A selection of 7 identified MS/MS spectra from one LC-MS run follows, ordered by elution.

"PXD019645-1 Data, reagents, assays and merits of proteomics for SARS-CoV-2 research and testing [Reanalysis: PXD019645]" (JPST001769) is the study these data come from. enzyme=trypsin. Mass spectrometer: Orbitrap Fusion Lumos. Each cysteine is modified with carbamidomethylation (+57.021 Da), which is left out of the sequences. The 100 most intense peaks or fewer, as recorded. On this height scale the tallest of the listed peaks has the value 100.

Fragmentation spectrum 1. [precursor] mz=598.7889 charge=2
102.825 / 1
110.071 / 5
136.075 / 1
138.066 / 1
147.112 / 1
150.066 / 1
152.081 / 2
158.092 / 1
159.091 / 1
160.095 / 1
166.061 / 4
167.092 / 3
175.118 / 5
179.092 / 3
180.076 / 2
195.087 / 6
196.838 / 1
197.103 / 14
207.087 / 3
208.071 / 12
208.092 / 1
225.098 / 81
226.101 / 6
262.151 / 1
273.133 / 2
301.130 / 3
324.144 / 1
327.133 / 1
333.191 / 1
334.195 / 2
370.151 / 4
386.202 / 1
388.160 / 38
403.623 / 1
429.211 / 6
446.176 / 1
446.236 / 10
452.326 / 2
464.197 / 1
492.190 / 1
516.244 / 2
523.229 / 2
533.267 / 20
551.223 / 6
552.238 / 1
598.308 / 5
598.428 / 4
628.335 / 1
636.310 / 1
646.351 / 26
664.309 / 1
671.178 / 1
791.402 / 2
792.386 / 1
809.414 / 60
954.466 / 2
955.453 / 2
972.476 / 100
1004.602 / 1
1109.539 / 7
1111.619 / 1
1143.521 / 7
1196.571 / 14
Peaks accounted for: {"175.118": "y1", "262.151": "y2", "446.236": "y4", "533.267": "y5", "646.351": "y6", "809.414": "y7", "972.476": "y8", "1109.539": "y9", "225.098": "b2", "388.160": "b3", "551.223": "b4", "664.309": "b5", "158.092": "y1-NH3", "429.211": "y4-NH3", "516.244": "y5-NH3", "628.335": "y6-H2O", "791.402": "y7-H2O", "792.386": "y7-NH3", "954.466": "y8-H2O", "955.453": "y8-NH3", "207.087": "b2-H2O", "370.151": "b3-H2O", "197.103": "a2", "523.229": "a4", "636.310": "a5", "1196.571": "prec", "273.133": "internal HY-CO", "301.130": "internal HY", "327.133": "internal YY", "110.071": "immonium H", "136.075": "immonium Y", "226.101": "b2 iso1"}
Peptide call: SHYYISPSSR
Estimated probability: 99%

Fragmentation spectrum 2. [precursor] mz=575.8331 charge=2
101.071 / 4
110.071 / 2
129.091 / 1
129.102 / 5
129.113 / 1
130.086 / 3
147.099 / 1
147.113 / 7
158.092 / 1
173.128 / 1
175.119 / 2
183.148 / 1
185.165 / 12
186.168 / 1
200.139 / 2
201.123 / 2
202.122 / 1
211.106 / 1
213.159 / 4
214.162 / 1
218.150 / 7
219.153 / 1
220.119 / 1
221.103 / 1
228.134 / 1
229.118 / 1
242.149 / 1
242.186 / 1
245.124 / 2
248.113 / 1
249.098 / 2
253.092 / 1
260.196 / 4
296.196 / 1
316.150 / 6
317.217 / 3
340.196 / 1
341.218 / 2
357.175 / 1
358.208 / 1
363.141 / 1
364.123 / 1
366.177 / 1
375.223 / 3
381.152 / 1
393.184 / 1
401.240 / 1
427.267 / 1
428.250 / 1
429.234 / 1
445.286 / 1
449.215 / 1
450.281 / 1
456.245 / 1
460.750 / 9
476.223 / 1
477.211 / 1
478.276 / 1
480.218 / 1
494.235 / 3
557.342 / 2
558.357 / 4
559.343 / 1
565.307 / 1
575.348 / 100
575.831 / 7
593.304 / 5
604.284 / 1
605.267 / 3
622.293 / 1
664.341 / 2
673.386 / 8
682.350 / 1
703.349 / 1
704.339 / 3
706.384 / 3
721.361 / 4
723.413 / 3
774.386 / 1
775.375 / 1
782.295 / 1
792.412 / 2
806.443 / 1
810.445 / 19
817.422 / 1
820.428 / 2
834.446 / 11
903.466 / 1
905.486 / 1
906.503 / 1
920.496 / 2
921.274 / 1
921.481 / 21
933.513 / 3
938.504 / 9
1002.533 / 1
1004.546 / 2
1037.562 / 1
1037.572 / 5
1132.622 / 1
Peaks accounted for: {"147.113": "y1", "218.150": "y2", "317.217": "y3", "558.357": "y5", "673.386": "y6", "810.445": "y7", "938.504": "y8", "1037.572": "y9", "213.159": "b2", "341.218": "b3", "478.276": "b4", "593.304": "b5", "706.384": "b6", "834.446": "b7", "933.513": "b8", "1004.546": "b9", "129.102": "y1-H2O", "130.086": "y1-NH3", "200.139": "y2-H2O", "201.123": "y2-NH3", "427.267": "y4-H2O", "428.250": "y4-NH3", "920.496": "y8-H2O", "921.481": "y8-NH3", "460.750": "y8-H2O++", "817.422": "b7-NH3", "185.165": "a2", "450.281": "a4", "565.307": "a5", "575.831": "prec++", "228.134": "internal VQ", "229.118": "internal DL", "242.149": "internal LQ", "253.092": "internal HD", "357.175": "internal DLQ", "366.177": "internal HDL", "381.152": "internal QHD", "456.245": "internal DLQV", "480.218": "internal VQHD", "494.235": "internal QHDL", "101.071": "immonium Q", "110.071": "immonium H", "186.168": "a2 iso1", "214.162": "b2 iso1", "219.153": "y2 iso1"}
Peptide call: LVQHDLQVAK
Estimated probability: 99%

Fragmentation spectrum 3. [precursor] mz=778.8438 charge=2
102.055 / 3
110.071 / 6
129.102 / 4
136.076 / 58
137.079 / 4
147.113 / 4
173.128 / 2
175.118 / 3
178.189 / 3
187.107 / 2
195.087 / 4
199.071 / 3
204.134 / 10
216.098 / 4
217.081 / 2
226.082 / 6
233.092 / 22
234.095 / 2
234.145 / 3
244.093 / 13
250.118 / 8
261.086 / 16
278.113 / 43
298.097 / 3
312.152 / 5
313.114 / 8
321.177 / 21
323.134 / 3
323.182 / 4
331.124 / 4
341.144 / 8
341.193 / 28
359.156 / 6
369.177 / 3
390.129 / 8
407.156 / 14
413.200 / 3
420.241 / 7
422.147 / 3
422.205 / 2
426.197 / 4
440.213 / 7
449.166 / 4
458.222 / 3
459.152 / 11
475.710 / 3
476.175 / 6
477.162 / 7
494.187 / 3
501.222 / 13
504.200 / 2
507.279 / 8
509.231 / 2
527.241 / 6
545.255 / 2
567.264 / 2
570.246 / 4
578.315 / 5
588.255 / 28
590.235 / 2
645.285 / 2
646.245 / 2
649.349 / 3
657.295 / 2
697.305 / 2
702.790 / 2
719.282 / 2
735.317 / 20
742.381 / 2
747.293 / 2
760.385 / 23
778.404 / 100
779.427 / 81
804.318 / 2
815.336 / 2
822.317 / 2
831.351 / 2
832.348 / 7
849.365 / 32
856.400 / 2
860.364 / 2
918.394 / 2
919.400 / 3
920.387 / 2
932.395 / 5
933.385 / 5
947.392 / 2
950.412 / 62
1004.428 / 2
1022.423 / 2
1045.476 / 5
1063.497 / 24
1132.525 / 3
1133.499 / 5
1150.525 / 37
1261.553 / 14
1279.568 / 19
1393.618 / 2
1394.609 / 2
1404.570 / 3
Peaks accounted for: {"147.113": "y1", "204.134": "y2", "341.193": "y3", "501.222": "y4", "588.255": "y5", "735.317": "y6", "849.365": "y7", "950.412": "y8", "475.710": "y8++", "1063.497": "y9", "1150.525": "y10", "1279.568": "y11", "1393.618": "y12", "697.305": "y12++", "278.113": "b2", "407.156": "b3", "494.187": "b4", "129.102": "y1-H2O", "187.107": "y2-NH3", "323.182": "y3-H2O", "570.246": "y5-H2O", "359.156": "y6-H2O++", "831.351": "y7-H2O", "932.395": "y8-H2O", "933.385": "y8-NH3", "1132.525": "y10-H2O", "1133.499": "y10-NH3", "1261.553": "y11-H2O", "261.086": "b2-NH3", "390.129": "b3-NH3", "476.175": "b4-H2O", "477.162": "b4-NH3", "250.118": "a2", "195.087": "internal HG", "199.071": "internal ES-H2O", "216.098": "internal TN", "217.081": "internal ES", "226.082": "internal NE-H2O", "244.093": "internal NE", "298.097": "internal CH", "313.114": "internal NES-H2O", "331.124": "internal NES", "102.055": "immonium E", "110.071": "immonium H", "136.076": "immonium Y", "137.079": "immonium Y iso1", "1394.609": "y12 iso1"}
Peptide call: YNESLTNFSCHGK
Estimated probability: 99%

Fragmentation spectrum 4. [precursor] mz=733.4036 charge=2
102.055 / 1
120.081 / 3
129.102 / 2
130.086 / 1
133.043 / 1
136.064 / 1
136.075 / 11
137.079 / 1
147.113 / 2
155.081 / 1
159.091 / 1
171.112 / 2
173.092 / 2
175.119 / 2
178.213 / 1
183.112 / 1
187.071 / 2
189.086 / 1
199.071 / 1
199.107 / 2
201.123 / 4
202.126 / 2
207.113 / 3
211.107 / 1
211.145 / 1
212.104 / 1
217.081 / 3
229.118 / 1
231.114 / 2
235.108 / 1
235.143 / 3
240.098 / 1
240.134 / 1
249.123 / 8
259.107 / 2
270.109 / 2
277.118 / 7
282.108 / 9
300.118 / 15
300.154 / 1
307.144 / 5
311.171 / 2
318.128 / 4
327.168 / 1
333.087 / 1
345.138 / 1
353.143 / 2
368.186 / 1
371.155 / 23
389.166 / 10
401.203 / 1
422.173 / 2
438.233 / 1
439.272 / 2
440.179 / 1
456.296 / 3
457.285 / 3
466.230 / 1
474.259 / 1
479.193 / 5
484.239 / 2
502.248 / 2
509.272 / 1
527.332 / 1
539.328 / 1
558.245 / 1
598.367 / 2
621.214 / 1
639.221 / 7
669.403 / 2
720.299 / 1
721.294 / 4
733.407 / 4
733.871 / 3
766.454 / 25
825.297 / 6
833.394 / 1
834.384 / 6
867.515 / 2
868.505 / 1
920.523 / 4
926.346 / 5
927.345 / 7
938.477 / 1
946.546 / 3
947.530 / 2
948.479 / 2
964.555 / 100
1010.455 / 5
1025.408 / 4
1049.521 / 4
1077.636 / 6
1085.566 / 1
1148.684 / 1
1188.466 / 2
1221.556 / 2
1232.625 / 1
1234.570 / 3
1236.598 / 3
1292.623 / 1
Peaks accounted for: {"175.119": "y1", "456.296": "y4", "527.332": "y5", "598.367": "y6", "669.403": "y7", "766.454": "y8", "867.515": "y9", "964.555": "y10", "1077.636": "y11", "539.328": "y11++", "1148.684": "y12", "217.081": "b2", "318.128": "b3", "389.166": "b4", "502.248": "b5", "439.272": "y4-NH3", "946.546": "y10-H2O", "947.530": "y10-NH3", "474.259": "y10-NH3++", "199.071": "b2-H2O", "300.118": "b3-H2O", "371.155": "b4-H2O", "484.239": "b5-H2O", "189.086": "a2", "733.407": "prec++", "155.081": "internal TA-H2O", "171.112": "internal PT-CO", "173.092": "internal TA", "199.107": "internal PT", "211.145": "internal LP", "240.134": "internal PAA", "311.171": "internal PAAA", "438.233": "internal PTPAA", "509.272": "internal PTPAAA"}
Peptide call: DTTALPTPAAAPAIR
Estimated probability: 99%

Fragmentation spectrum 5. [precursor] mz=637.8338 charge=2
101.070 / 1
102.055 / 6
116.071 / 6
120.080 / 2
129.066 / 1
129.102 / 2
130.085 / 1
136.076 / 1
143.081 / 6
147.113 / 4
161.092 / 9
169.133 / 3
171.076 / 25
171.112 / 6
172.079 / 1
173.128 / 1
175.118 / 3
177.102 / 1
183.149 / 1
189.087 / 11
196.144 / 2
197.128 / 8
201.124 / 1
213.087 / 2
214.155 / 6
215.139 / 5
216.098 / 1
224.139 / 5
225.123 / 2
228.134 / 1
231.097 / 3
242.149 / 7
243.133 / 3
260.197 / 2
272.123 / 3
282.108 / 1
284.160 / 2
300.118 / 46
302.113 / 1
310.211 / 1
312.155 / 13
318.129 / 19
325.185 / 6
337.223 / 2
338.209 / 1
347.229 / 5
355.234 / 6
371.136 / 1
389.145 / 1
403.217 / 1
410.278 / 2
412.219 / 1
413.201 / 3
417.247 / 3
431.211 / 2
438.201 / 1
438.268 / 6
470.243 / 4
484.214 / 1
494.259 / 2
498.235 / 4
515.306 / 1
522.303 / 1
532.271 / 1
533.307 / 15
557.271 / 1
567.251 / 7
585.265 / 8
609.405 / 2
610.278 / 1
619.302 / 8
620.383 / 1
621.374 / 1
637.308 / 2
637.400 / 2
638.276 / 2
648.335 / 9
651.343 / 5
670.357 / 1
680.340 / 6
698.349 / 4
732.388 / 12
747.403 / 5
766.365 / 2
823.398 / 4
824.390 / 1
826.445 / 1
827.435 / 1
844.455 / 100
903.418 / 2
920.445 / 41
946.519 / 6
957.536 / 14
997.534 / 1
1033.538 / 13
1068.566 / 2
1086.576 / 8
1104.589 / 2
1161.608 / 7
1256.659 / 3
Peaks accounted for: {"147.113": "y1", "260.197": "y2", "347.229": "y3", "533.307": "y4", "648.335": "y5", "747.403": "y6", "844.455": "y7", "957.536": "y8", "1086.576": "y9", "189.087": "b2", "318.129": "b3", "431.211": "b4", "129.102": "y1-H2O", "130.085": "y1-NH3", "826.445": "y7-H2O", "827.435": "y7-NH3", "1068.566": "y9-H2O", "171.076": "b2-H2O", "300.118": "b3-H2O", "413.201": "b4-H2O", "161.092": "a2", "403.217": "a4", "169.133": "internal PV-CO", "173.128": "internal SI-CO", "197.128": "internal PV", "201.124": "internal SI", "213.087": "internal TE-H2O", "215.139": "internal EL-CO", "225.123": "internal EL-H2O", "231.097": "internal TE", "243.133": "internal EL", "302.113": "internal DW", "310.211": "internal LPV", "312.155": "internal PVD", "371.136": "internal DWS-H2O", "389.145": "internal DWS", "498.235": "internal PVDW", "585.265": "internal PVDWS", "698.349": "internal PVDWSI", "102.055": "immonium E", "172.079": "b2-H2O iso1"}
Peptide call: STELPVDWSIK
Estimated probability: 99%

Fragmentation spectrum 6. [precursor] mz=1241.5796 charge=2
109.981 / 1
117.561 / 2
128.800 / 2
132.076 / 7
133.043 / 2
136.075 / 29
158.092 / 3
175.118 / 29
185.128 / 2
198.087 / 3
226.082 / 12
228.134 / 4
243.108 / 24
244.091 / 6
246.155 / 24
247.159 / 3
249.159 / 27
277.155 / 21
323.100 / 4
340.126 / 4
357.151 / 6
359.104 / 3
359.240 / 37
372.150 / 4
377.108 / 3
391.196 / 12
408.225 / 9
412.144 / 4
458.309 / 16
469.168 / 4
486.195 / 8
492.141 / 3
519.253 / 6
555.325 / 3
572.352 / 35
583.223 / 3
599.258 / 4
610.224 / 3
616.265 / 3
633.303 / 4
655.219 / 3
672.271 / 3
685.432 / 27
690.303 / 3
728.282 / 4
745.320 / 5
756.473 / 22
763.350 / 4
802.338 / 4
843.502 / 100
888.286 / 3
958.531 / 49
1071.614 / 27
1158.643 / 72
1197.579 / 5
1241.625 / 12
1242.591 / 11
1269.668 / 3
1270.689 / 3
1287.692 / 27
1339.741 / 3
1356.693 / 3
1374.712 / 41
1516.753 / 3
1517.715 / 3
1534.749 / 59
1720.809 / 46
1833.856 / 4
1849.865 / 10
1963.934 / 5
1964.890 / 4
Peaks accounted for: {"175.118": "y1", "246.155": "y2", "359.240": "y3", "458.309": "y4", "572.352": "y5", "685.432": "y6", "756.473": "y7", "843.502": "y8", "958.531": "y9", "1071.614": "y10", "1158.643": "y11", "1287.692": "y12", "1374.712": "y13", "1534.749": "y14", "1720.809": "y16", "1849.865": "y17", "277.155": "b2", "391.196": "b3", "519.253": "b4", "633.303": "b5", "158.092": "y1-NH3", "555.325": "y5-NH3", "1269.668": "y12-H2O", "1356.693": "y13-H2O", "1516.753": "y14-H2O", "1517.715": "y14-NH3", "616.265": "b5-NH3", "745.320": "b6-NH3", "802.338": "b7-NH3", "249.159": "a2", "185.128": "internal AL", "226.082": "internal NE-H2O", "228.134": "internal LN", "243.108": "internal NQ", "244.091": "internal NE", "357.151": "internal NQN", "372.150": "internal QNE", "486.195": "internal NQNE", "133.043": "immonium C(cam)", "136.075": "immonium Y", "247.159": "y2 iso1"}
Peptide call: YLNQNEGECSESLDSALNVLAR
Estimated probability: 99%

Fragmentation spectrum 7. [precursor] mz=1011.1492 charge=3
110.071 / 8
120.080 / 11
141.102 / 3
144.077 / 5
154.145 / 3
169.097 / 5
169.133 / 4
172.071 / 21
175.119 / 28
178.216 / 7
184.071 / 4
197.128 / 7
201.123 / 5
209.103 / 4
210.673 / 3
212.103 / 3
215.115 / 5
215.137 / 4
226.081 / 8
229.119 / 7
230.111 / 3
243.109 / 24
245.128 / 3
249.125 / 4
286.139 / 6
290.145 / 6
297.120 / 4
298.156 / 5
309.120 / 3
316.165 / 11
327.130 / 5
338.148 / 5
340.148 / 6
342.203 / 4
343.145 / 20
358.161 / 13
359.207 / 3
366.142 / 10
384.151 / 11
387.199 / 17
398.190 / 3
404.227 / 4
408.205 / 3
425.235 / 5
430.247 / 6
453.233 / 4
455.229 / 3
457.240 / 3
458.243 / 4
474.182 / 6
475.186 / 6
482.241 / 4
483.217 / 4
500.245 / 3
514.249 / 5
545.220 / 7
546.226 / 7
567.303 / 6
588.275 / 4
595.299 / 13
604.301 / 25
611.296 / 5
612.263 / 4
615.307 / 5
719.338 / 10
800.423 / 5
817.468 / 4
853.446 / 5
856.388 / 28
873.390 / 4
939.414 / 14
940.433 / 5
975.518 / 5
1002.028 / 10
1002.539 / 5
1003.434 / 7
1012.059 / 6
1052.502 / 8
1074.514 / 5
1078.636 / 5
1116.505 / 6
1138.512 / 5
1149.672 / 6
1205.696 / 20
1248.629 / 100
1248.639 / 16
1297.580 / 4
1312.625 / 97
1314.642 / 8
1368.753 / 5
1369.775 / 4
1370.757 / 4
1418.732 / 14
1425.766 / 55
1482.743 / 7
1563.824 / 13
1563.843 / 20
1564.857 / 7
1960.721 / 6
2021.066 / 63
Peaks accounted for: {"175.119": "y1", "290.145": "y2", "604.301": "y5", "719.338": "y6", "856.388": "y7", "1116.505": "y9", "1312.625": "y11", "1482.743": "y13", "172.071": "b2", "243.109": "b3", "500.245": "b6", "1052.502": "y9-CH4SO", "1248.629": "y11-CH4SO", "1418.732": "y13-CH4SO", "226.081": "b3-NH3", "327.130": "b4-NH3", "384.151": "b5-NH3", "483.217": "b6-NH3", "612.263": "b7-NH3", "144.077": "a2", "215.115": "a3", "212.103": "internal GAT-H2O", "230.111": "internal GAT", "286.139": "internal GVE", "340.148": "internal ELD-H2O", "342.203": "internal VEL", "358.161": "internal ELD", "110.071": "immonium H", "120.080": "immonium F"}
Peptide call: NGATGVELDIEFTSDGIPVLM(+15.99)HDNTVDR
Estimated probability: 90%